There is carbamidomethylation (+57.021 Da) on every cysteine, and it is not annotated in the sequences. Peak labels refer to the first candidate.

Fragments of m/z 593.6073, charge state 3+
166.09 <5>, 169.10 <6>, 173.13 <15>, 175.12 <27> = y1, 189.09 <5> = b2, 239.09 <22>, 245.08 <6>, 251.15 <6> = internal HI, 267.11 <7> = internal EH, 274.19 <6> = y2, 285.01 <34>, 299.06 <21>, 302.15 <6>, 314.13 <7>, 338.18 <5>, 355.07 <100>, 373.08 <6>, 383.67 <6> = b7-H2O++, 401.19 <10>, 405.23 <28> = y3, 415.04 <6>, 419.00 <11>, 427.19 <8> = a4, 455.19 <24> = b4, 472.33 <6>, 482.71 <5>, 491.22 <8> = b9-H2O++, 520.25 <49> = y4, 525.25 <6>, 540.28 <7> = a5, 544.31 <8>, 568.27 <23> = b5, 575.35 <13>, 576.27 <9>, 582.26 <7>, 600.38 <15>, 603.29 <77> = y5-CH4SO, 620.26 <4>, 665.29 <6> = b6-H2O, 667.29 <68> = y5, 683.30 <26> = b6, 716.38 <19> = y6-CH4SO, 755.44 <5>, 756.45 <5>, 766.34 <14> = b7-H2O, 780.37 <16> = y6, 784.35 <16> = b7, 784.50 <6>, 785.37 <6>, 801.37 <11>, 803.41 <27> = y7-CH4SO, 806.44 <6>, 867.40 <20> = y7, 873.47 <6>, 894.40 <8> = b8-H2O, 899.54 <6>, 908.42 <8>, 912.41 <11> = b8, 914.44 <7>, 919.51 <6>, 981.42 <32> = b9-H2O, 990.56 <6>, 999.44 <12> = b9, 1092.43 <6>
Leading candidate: TSEHIDTQSIM(ox)DMVR
P(correct): 99%
Calculated mass: 1777.7975 Da | Precursor error: +1.5 ppm | Matched intensity: 57% | Backbone bonds with an ion: 12 of 14 | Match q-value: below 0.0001 | Neutral mass: 1777.800 Da

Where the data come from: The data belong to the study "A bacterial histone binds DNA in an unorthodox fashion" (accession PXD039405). Recorded for this sample: organism: Bdellovibrio bacteriovorus; material: cells; extract: whole cell extract; method: Q Exactive, HCD, 120 min gradient. Peptides were produced with trypsin as the protease. Fragmentation by HCD.